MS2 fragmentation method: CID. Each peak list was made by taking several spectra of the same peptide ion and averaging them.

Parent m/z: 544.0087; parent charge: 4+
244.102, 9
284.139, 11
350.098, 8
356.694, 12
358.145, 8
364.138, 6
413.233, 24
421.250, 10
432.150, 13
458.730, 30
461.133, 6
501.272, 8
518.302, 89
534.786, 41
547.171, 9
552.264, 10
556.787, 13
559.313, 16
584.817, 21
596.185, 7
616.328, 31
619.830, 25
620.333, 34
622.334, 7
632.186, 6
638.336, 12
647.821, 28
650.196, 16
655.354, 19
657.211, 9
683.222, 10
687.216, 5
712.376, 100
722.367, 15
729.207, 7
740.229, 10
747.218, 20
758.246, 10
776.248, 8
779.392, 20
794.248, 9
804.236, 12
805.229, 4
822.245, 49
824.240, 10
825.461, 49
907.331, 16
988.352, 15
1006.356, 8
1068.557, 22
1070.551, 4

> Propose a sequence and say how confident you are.
  AGSM(+15.99)DN(+0.98)GDGIAVGWLGHPVFR, very strong

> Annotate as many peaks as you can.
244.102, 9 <int. GW>
284.139, 11 <?>
350.098, 8 <int. SM(+15.99)D>
356.694, 12 <y6++>
358.145, 8 <?>
364.138, 6 <?>
413.233, 24 <y7++>
421.250, 10 <y3+>
432.150, 13 <?>
458.730, 30 <?>
461.133, 6 <?>
501.272, 8 <y4-NH3+>
518.302, 89 <y4+>
534.786, 41 <y9++>
547.171, 9 <?>
552.264, 10 <?>
556.787, 13 <?>
559.313, 16 <?>
584.817, 21 <?>
596.185, 7 <?>
616.328, 31 <?>
619.830, 25 <y11++>
620.333, 34 <y11++ isotope>
622.334, 7 <?>
632.186, 6 <b7-H2O+>
638.336, 12 <y5-NH3+>
647.821, 28 <?>
650.196, 16 <b7+>
655.354, 19 <y5+>
657.211, 9 <?>
683.222, 10 <?>
687.216, 5 <?>
712.376, 100 <y6+>
722.367, 15 <?>
729.207, 7 <?>
740.229, 10 <?>
747.218, 20 <b8-H2O+>
758.246, 10 <b9-CH4SO+>
776.248, 8 <?>
779.392, 20 <?>
794.248, 9 <a9+>
804.236, 12 <b9-H2O+>
805.229, 4 <b9-NH3+>
822.245, 49 <b9+>
824.240, 10 <?>
825.461, 49 <y7+>
907.331, 16 <?>
988.352, 15 <b11-H2O+>
1006.356, 8 <b11+>
1068.557, 22 <y9+>
1070.551, 4 <?>

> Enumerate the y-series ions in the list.
y3, y4, y5, y6, y7, y9 and y11.

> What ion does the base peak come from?
The ion observed at m/z 712.376 is y6+. It represents the last 6 residues (GHPVFR), charge 1+.

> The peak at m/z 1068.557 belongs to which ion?
m/z 1068.557, ion y9+, the last 9 residues (GWLGHPVFR), charge 1+.

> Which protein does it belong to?
Photosystem II CP47 reaction center protein (psbB, P05641), residues 327 to 347.